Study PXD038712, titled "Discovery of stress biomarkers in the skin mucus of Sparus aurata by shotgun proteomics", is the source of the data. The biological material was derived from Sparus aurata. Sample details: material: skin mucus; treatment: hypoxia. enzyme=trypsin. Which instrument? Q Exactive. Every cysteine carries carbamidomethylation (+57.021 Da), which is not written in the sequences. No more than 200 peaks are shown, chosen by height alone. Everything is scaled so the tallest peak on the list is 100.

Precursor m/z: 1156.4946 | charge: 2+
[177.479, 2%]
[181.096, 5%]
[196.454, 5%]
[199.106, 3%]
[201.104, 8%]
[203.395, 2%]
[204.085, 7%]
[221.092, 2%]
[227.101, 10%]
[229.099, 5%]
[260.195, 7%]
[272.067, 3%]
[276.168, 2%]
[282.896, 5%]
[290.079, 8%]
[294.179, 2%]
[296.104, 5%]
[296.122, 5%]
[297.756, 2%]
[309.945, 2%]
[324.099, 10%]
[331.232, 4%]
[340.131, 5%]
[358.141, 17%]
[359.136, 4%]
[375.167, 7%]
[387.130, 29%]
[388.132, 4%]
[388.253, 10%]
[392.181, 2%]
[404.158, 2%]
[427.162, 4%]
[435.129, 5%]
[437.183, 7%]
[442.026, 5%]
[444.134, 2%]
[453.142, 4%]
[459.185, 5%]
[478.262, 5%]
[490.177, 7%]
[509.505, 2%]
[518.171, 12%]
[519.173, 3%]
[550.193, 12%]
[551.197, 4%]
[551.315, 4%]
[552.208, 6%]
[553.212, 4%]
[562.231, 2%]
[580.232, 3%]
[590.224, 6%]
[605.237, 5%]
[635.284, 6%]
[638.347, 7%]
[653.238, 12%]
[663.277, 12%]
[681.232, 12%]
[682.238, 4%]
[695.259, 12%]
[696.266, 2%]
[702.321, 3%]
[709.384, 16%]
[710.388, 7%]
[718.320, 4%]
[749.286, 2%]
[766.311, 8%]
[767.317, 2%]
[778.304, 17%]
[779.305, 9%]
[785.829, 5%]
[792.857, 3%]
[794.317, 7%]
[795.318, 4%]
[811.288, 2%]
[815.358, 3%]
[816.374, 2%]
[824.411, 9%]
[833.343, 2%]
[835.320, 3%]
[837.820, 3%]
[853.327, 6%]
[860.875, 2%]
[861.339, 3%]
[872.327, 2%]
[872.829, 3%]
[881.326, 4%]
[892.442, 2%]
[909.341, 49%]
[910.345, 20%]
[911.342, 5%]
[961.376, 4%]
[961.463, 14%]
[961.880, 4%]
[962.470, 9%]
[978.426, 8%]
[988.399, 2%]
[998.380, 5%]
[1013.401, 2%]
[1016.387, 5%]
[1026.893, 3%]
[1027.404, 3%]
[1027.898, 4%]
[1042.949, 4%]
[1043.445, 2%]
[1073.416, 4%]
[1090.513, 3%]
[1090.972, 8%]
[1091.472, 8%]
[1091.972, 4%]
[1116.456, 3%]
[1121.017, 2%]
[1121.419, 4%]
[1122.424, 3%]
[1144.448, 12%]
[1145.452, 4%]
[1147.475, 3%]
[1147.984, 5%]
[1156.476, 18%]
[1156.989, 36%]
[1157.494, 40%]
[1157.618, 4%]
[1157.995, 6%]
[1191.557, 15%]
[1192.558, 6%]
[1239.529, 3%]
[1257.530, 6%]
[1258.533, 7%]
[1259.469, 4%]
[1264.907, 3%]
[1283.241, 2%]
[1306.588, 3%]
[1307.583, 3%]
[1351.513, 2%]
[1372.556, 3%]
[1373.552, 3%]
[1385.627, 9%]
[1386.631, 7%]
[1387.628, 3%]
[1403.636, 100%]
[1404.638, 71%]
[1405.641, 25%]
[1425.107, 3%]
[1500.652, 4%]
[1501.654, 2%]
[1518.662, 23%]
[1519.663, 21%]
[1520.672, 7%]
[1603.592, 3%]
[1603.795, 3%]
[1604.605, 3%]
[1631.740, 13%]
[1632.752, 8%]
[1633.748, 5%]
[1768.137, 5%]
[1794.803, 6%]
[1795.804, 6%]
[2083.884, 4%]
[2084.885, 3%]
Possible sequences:
1. MPECYLDPDTEHDASYGALK: 0.99
Formula: C99H146N24O36S2; Protein: Desmoplakin b (LOC115591463, A0A671W225); Position in protein: 3356-3375; Species: Sparus aurata; Precursor neutral mass: 2310.975 Da; Stretches of unproven order: L19-K20
Annotated peaks: int(PE-CO) at 199.106; a2 at 201.104; int(YG) at 221.092; int(PE) at 227.101; b2 at 229.099; y2 at 260.195; int(EC-H2O) at 272.067; int(EC) at 290.079; int(CY-CO) at 296.104; int(CY) at 324.099; y3 at 331.232; b3-H2O at 340.131; b3 at 358.141; int(PEC) at 387.130; int(PEC) iso1 at 388.132; y4 at 388.253; int(YLD) at 392.181; int(ECY-H2O) at 435.129; int(CYL) at 437.183; int(ECY) at 453.142; a4 at 490.177; b4 at 518.171; b4 iso1 at 519.173; int(PECY) at 550.193; int(PECY) iso1 at 551.197; y5 at 551.315; int(CYLD) at 552.208; int(CYLD) iso1 at 553.212; int(PDTEH) at 580.232; y6 at 638.347; a5 at 653.238; int(PECYL) at 663.277; b5 at 681.232; b5 iso1 at 682.238; int(PDTEHD) at 695.259; int(PDTEHD) iso1 at 696.266; y13++ at 702.321; y7 at 709.384; y7 iso1 at 710.388; int(PECYLD) at 778.304; int(PECYLD) iso1 at 779.305; b6 at 794.317; b6 iso1 at 795.318; y15++ at 816.374; y8 at 824.411; b14++ at 837.820; b15-H2O++ at 872.327; b15-H2O++ iso1 at 872.829; b15++ at 881.326; b7 at 909.341; b7 iso1 at 910.345; b7 iso2 at 911.342; y9 at 961.463; y9 iso1 at 962.470; b18++ at 1026.893; y10 at 1090.513; y19++ at 1090.972; y19++ iso1 at 1091.472; y19++ iso2 at 1091.972; b9 at 1121.419; b9 iso1 at 1122.424; p-H2O++ at 1147.475; p-NH3++ at 1147.984; y11 at 1191.557; y11 iso1 at 1192.558; y12 at 1306.588; y12 iso1 at 1307.583; b11 at 1351.513; y13-H2O at 1385.627; y13-H2O iso1 at 1386.631; y13-H2O iso2 at 1387.628; y13 at 1403.636; y13 iso1 at 1404.638; y13 iso2 at 1405.641; y14-H2O at 1500.652; y14-H2O iso1 at 1501.654; y14 at 1518.662; y14 iso1 at 1519.663; y14 iso2 at 1520.672; b13 at 1603.592; b13 iso1 at 1604.605; y15 at 1631.740; y15 iso1 at 1632.752; y15 iso2 at 1633.748; y16 at 1794.803; y16 iso1 at 1795.804; y18 at 2083.884; y18 iso1 at 2084.885